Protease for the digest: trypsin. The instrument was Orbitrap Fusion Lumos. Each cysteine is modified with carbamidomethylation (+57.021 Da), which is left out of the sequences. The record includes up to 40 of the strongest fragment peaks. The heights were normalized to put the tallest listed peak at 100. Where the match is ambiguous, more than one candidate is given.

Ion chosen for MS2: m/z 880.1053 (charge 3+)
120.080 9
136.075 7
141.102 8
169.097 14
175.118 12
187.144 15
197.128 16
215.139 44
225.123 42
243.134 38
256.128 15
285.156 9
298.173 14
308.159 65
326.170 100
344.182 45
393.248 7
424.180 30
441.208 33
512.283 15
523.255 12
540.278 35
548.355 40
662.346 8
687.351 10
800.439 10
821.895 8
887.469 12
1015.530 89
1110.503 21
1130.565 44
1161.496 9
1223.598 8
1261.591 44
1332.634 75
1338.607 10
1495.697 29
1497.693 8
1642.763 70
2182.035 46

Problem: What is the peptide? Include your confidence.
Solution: ELTIPASANVFYAMDGASHDFLLR, near certain

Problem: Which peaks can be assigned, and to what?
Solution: 175.118 -> y1+ | 548.355 -> y4+ | 800.439 -> y6+ | 887.469 -> y7+ | 1015.530 -> y9+ | 1130.565 -> y10+ | 1261.591 -> y11+ | 1332.634 -> y12+ | 1495.697 -> y13+ | 1642.763 -> y14+ | 2182.035 -> y20+ | 243.134 -> b2+ | 344.182 -> b3+ | 225.123 -> b2-H2O+ | 326.170 -> b3-H2O+ | 1110.503 -> b21-H2O++ | 1223.598 -> b23-H2O++ | 215.139 -> a2+ | 141.102 -> int(PA-CO) | 169.097 -> int(PA) | 256.128 -> int(PAS) | 285.156 -> int(ANV) | 441.208 -> int(PASAN) | 540.278 -> int(PASANV) | 120.080 -> imm(F) | 136.075 -> imm(Y)